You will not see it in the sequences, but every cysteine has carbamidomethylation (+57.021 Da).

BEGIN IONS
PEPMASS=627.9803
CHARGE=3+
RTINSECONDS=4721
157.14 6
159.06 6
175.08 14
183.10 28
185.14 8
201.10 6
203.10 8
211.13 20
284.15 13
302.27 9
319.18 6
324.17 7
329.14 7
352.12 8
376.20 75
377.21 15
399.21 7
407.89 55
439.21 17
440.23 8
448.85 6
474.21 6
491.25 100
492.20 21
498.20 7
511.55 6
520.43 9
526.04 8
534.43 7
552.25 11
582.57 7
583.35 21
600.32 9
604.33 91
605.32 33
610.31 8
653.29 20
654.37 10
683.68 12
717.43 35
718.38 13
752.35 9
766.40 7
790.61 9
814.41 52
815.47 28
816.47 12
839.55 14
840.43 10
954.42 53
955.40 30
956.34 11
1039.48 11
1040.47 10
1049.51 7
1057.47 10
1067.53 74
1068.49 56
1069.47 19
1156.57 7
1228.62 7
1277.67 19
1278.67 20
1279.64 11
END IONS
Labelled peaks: 319.18 is y3 +GSR | 376.20 is y4 +G | 491.25 is y5 +D | 604.33 is y6 +I | 717.43 is y7 +L | 814.41 is y8 +P | 407.89 is y8²⁺ | 1228.62 is y11 +WDL | 683.68 is y12²⁺ +H | 790.61 is y14²⁺ +TL | 203.10 is b2 +DS | 653.29 is b6 | 839.55 is b7 +W | 954.42 is b8 +D | 1067.53 is b9 +L | 534.43 is b9²⁺ | 1277.67 is b11 +PL | 157.14 is y1-H2O | 474.21 is y5-NH3 | 185.14 is b2-H2O | 284.15 is b3-H2O | 498.20 is b5-H2O | 1049.51 is b9-H2O | 175.08 is y1 or a2 | 159.06 is immonium W | 377.21 is y4 iso1 | 492.20 is y5 iso1 | 605.32 is y6 iso1 | 654.37 is b6 iso1 | 718.38 is y7 iso1 | 815.47 is y8 iso1 | 840.43 is b7 iso1 | 955.40 is b8 iso1 | 1068.49 is b9 iso1
Top hit: DSVTLHWDLPLIDGGSR selected as M+1
Probability: 0.60
Precursor neutral mass: 1880.919 Da (M+1 peak)

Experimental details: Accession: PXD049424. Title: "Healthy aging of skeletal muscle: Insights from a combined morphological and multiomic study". Sample organism: Homo sapiens. The sample: material: skeletal muscle biopsy; clinical group: healthy (no neuromuscular disorder); extract: whole tissue protein lysate, tryptic digest. The peptides come from proteins digested with trypsin. Acquisition: HCD on Orbitrap Fusion Lumos. Fragment m/z values are accurate only to about 0.5.